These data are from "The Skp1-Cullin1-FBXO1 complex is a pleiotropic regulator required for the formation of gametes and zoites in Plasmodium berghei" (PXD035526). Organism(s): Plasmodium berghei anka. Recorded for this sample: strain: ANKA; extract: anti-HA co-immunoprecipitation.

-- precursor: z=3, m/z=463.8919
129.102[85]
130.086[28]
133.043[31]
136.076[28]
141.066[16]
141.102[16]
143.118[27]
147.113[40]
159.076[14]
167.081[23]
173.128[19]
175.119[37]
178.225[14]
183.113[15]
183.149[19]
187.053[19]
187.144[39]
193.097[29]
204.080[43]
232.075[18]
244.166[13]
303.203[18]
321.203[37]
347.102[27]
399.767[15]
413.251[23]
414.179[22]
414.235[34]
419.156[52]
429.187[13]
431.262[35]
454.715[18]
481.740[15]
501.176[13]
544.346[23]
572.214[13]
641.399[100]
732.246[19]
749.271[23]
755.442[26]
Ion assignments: 147.113 = y1, 303.203 = y3, 431.262 = y4, 544.346 = y5, 641.399 = y6, 321.203 = y6++, 755.442 = y7, 232.075 = b2, 347.102 = b3, 749.271 = b6, 129.102 = y1-H2O, 130.086 = y1-NH3, 413.251 = y4-H2O, 414.235 = y4-NH3, 732.246 = b6-NH3, 133.043 = a1, 204.080 = a2
Ranked matches: {"C[Carbamidomethyl]ADC[Carbamidomethyl]KNPIQGVK": "99%"}
PTMs: carbamidomethylation on C1 and carbamidomethylation on C4
Calculated monoisotopic mass: 1388.6541 Da
Matched intensity: 56%
Neutral mass: 1388.654 Da